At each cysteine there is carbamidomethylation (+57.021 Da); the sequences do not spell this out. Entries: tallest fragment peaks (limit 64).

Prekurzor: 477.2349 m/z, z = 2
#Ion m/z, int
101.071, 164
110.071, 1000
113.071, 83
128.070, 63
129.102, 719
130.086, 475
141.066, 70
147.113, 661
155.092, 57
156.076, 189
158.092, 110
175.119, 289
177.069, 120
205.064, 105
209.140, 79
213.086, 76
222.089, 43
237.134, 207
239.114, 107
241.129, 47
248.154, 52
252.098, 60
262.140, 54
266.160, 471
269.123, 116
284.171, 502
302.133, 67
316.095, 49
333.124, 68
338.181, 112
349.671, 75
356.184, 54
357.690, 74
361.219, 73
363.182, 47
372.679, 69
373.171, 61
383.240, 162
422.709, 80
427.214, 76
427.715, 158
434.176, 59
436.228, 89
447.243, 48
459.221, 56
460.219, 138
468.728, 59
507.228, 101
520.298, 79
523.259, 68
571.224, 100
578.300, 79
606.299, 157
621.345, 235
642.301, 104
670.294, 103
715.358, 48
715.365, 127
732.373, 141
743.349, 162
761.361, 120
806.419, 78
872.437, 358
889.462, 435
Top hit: M(ox)GQTHVHK
Estimated confidence: firm
Modifications: oxidation on M1
Chemical formula: C39H64N14O12S
Monoisotopic mass: 952.4549 Da
Intensity explained: 60%
Backbone bonds with an ion: 7 of 7
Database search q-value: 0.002
Precursor neutral mass: 952.455 Da
Fragment annotation: 110.071 = imm(H), 129.102 = y1-H2O, 147.113 = y1, 284.171 = y2, 130.086 = y1-NH3, 266.160 = y2-H2O, 621.345 = y5, 101.071 = imm(Q), 383.240 = y3, 606.299 = b6-CH4SO, 732.373 = y6-NH3, 177.069 = a2, 269.123 = b3-CH4SO, 338.181 = THV internal, 205.064 = b2, 642.301 = a6, 670.294 = b6, 507.228 = b5-CH4SO, 571.224 = b5, 520.298 = y4, 806.419 = y7, 141.066 = b2-CH4SO, 333.124 = b3, 434.176 = b4, 468.728 = precursor-NH3++, 316.095 = b3-NH3

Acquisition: Protease: trypsin. Recorded on Q Exactive. Where isotope peaks gave a fragment's charge, it was converted to its singly charged m/z.